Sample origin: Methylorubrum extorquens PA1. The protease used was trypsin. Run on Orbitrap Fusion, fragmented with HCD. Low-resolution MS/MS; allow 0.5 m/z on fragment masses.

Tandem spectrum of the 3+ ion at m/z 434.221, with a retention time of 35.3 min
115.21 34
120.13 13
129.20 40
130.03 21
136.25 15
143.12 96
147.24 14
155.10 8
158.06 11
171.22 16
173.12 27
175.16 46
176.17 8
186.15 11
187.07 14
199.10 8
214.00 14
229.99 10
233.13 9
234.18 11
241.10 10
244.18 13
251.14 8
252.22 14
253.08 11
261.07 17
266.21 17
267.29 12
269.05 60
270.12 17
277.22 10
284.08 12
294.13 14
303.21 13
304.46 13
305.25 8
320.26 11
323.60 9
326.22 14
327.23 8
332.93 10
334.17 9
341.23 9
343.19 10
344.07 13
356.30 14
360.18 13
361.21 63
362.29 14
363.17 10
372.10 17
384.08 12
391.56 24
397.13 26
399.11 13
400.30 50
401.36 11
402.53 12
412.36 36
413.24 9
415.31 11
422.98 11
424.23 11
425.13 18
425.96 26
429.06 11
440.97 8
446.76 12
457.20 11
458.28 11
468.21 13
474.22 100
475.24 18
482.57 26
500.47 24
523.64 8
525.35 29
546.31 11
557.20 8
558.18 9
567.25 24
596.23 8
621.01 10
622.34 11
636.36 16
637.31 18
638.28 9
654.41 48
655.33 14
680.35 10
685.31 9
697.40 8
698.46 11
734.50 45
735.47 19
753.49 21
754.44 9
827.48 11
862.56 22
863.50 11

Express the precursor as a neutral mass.
Subtract 1.00728 from the m/z and multiply the result by 3: 1299.641 Da.

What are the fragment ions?
175.16 y1 +R, 361.21 y3 +GE, 474.22 y4 +L, 637.31 y5 +Y, 734.50 y6 +P, 862.56 y7 +Q, 500.47 y8^2 +H, 622.34 y10^2 +LM, 171.22 b2 +GL, 567.25 b5 +MHQ, 332.93 b6^2 +P, 827.48 b7 +Y, 343.19 y3-18, 143.12 a2, 362.29 y3 isotope, 475.24 y4 isotope, 638.28 y5 isotope, 735.47 y6 isotope, 863.50 y7 isotope

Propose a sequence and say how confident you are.
1) GLMHQPYLGER | 0.99

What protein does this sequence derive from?
Histidinol-phosphatase (TK0001_0749, A0A2N9AJ42), residues 118 to 128; number of other genes with the same peptide: 2.

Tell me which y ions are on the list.
y1, y3, y4, y5, y6, y7, y8 and y10.